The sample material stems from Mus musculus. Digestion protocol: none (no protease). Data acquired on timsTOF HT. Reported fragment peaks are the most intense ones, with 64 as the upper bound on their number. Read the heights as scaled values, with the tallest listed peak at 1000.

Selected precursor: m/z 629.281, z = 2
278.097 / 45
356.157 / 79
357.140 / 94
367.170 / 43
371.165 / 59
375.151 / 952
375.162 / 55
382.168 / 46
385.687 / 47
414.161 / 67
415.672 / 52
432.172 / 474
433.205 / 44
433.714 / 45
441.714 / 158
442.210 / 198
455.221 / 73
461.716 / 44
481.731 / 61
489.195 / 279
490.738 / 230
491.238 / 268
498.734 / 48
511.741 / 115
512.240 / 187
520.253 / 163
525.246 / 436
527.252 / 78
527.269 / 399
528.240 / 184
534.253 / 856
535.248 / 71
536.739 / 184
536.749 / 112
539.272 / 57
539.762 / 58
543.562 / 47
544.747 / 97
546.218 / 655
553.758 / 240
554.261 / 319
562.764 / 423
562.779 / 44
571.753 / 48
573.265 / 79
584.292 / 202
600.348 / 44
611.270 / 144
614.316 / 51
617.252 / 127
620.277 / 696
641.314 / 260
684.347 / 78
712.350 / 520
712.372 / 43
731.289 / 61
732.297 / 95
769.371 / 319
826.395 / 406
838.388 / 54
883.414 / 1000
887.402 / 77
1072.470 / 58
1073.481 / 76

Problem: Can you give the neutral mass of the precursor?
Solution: In daltons, 1256.547, from (m/z − 1.00728) × 2.

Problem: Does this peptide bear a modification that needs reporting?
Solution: Negative.

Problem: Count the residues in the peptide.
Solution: Peptide length = 17 residues.

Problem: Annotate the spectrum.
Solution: 278.097 is y(3), 375.151 is y(4), 432.172 is y(5), 489.195 is y(6), 546.218 is y(7), 617.252 is y(8), 731.289 is y(10), 887.402 is y(11), 1072.470 is y(14), 536.739 is y(14)^2+, 371.165 is b(6), 527.269 is b(7), 584.292 is b(8), 641.314 is b(9), 712.350 is b(10), 769.371 is b(11), 826.395 is b(12), 883.414 is b(13), 442.210 is b(13)^2+, 490.738 is b(14)^2+, 534.253 is b(15)^2+, 562.764 is b(16)^2+, 357.140 is y(4)-H2O, 414.161 is y(5)-H2O, 433.205 is b(13)-H2O^2+, 481.731 is b(14)-H2O^2+, 525.246 is b(15)-H2O^2+, 553.758 is b(16)-H2O^2+, 620.277 is prec-H2O^2+, 491.238 is b(14)^2+ M+1, 554.261 is b(16)-H2O^2+ M+1, 1073.481 is y(14) M+1

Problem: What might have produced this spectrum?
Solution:
  GGAGGARGGAGGGPSGD, probability 0.99

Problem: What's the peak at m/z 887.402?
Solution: m/z: 887.402 | Ion: y(11) | Description: the last 11 residues (RGGAGGGPSGD), charge 1+

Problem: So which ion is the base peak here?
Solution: That's b(13) at m/z 883.414, in other words the first 13 residues (GGAGGARGGAGGG), charge 1+.

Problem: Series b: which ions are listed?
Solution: b6, b7, b8, b9, b10, b11, b12, b13, b14, b15 and b16.